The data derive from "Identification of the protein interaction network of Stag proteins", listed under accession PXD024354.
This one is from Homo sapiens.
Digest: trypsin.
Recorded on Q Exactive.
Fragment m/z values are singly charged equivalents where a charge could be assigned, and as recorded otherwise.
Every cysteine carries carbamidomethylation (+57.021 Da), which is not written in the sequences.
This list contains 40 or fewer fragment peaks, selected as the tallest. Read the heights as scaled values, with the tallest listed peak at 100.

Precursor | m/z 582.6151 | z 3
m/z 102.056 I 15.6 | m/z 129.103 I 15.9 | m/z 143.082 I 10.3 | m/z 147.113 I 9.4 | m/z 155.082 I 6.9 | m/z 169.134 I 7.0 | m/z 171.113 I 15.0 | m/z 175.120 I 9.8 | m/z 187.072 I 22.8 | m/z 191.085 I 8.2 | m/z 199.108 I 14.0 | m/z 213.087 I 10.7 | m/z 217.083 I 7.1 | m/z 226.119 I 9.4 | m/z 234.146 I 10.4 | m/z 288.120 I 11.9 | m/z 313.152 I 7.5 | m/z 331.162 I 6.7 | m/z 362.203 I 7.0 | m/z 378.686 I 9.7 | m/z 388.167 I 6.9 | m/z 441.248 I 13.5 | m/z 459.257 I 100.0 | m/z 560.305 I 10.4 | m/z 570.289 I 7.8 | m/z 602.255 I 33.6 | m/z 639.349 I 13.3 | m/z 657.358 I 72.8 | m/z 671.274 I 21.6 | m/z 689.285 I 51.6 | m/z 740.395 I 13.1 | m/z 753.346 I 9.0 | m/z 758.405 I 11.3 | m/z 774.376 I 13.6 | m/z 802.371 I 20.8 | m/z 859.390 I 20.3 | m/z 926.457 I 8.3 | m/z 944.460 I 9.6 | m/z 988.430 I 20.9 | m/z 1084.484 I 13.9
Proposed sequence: TDRGGDSIGETPTPGASK (confidence 99%)
PTMs: none | Elemental formula: C70H116N22O30 | Explained intensity: 84% | Bonds covered: 12 of 17 | From protein: Splicing factor 3B subunit 1 (SF3B1, O75533) | Organism: Homo sapiens | Neutral mass: 1744.823 Da | Residues whose order the peaks leave open: T1-D2, R3-D6, G15-A16
Fragment matches:
m/z 102.056 I 15.6 (immonium E) | m/z 129.103 I 15.9 (y1-H2O+) | m/z 143.082 I 10.3 (?) | m/z 147.113 I 9.4 (y1+) | m/z 155.082 I 6.9 (PG internal) | m/z 169.134 I 7.0 (?) | m/z 171.113 I 15.0 (IG internal) | m/z 175.120 I 9.8 (?) | m/z 187.072 I 22.8 (GE internal) | m/z 191.085 I 8.2 (?) | m/z 199.108 I 14.0 (TP internal) | m/z 213.087 I 10.7 (?) | m/z 217.083 I 7.1 (b2+) | m/z 226.119 I 9.4 (PGA internal) | m/z 234.146 I 10.4 (y2+) | m/z 288.120 I 11.9 (GET internal) | m/z 313.152 I 7.5 (PGAS internal) | m/z 331.162 I 6.7 (?) | m/z 362.203 I 7.0 (y4+) | m/z 378.686 I 9.7 (?) | m/z 388.167 I 6.9 (?) | m/z 441.248 I 13.5 (y5-H2O+) | m/z 459.257 I 100.0 (y5+) | m/z 560.305 I 10.4 (y6+) | m/z 570.289 I 7.8 (?) | m/z 602.255 I 33.6 (b6+) | m/z 639.349 I 13.3 (y7-H2O+) | m/z 657.358 I 72.8 (y7+) | m/z 671.274 I 21.6 (b7-H2O+) | m/z 689.285 I 51.6 (b7+) | m/z 740.395 I 13.1 (y8-H2O+) | m/z 753.346 I 9.0 (?) | m/z 758.405 I 11.3 (y8+) | m/z 774.376 I 13.6 (a8+) | m/z 802.371 I 20.8 (b8+) | m/z 859.390 I 20.3 (b9+) | m/z 926.457 I 8.3 (y10-H2O+) | m/z 944.460 I 9.6 (?) | m/z 988.430 I 20.9 (b10+) | m/z 1084.484 I 13.9 (?)